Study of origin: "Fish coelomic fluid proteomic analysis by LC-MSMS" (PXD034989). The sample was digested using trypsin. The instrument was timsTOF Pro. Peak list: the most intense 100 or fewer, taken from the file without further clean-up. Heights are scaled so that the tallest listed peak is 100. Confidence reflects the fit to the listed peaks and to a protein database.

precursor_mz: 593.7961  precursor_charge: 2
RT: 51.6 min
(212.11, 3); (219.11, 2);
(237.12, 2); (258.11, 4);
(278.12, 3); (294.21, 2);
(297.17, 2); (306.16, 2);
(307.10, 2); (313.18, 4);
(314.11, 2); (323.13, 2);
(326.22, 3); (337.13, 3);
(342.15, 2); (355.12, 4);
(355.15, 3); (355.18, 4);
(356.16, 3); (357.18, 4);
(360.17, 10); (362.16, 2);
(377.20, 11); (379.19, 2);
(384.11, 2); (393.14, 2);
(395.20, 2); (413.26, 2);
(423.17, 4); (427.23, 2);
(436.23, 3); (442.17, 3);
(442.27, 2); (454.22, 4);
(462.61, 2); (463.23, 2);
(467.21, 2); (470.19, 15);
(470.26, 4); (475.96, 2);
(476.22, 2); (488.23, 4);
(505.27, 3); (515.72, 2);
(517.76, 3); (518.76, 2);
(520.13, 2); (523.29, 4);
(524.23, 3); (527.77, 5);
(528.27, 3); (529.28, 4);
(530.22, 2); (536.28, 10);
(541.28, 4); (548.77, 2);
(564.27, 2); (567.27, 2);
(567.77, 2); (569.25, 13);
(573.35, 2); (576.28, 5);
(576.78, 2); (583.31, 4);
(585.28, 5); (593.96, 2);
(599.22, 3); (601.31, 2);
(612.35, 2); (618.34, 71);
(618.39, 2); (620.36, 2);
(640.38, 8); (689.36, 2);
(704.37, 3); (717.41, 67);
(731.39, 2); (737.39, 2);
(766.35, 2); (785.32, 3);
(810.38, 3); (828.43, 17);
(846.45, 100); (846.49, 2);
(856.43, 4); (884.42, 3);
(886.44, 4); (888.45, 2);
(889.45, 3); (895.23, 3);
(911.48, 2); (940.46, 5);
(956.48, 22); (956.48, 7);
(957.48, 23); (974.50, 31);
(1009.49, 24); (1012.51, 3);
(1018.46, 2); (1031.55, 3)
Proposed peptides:
- DPQEVLQAMR (99%)
Modified residues: none; Molecular formula: C49H83N15O17S; Monoisotopic mass: 1185.5812 Da; Stretches of unproven order: L6-Q7, M9-R10
Fragment matches:
m/z 306.16: y2 +MR
m/z 377.20: y3 +A
m/z 618.34: y5 +LQ
m/z 717.41: y6 +V
m/z 846.45: y7 +E
m/z 974.50: y8 +Q
m/z 536.28: y9^2+ +P
m/z 470.19: b4
m/z 569.25: b5 +V
m/z 810.38: b7 +LQ
m/z 360.17: y3-NH3
m/z 488.23: y4-NH3
m/z 601.31: y5-NH3
m/z 828.43: y7-H2O
m/z 956.48: y8-H2O
m/z 957.48: y8-NH3
m/z 527.77: y9-NH3^2+
m/z 323.13: b3-H2O
m/z 585.28: parent-NH3^2+
m/z 313.18: int LQA
m/z 357.18: int QEV
m/z 470.26: int QEVL
m/z 528.27: y9-NH3^2+ M+1